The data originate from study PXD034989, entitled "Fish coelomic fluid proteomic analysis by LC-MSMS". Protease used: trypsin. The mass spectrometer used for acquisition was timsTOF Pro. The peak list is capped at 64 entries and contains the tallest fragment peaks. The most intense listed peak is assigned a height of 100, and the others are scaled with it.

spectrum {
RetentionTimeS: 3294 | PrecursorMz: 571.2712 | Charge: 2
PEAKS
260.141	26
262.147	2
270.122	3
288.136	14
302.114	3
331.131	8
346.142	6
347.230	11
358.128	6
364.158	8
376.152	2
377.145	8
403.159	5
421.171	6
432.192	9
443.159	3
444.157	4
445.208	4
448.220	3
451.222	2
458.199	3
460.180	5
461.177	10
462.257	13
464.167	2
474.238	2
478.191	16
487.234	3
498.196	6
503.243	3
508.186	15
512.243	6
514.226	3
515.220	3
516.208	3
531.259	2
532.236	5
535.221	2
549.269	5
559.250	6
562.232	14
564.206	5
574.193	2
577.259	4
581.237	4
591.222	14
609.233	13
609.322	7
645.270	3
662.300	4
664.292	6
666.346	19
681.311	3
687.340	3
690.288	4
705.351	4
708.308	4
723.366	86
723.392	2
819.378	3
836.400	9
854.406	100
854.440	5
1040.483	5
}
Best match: TWMGGFDTVK
ID confidence: high
Not ruled out: none close
Elemental formula: C52H76N12O15S
Theoretical neutral mass: 1140.5274 Da
Share of listed intensity explained: 56%
Backbone bonds with an ion: 7 of 9
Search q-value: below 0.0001
Protein match: Galactose-specific lectin nattectin-like (LOC116046602, A0A8C9Z6A3)
Precursor neutral mass: 1140.528 Da
Assigned peaks: 854.41: y8+ | 723.37: y7+ | 260.14: a2+ | 666.35: y6+ | 288.14: b2+ | 462.26: y4+ | 347.23: y3+ | 836.40: y8-H2O+ | 377.15: int GGFD | 609.32: y5+ | 421.17: int GFDT | 512.24: y9-NH3++ | 1040.48: y9+ | 705.35: y7-H2O+ | 270.12: b2-H2O+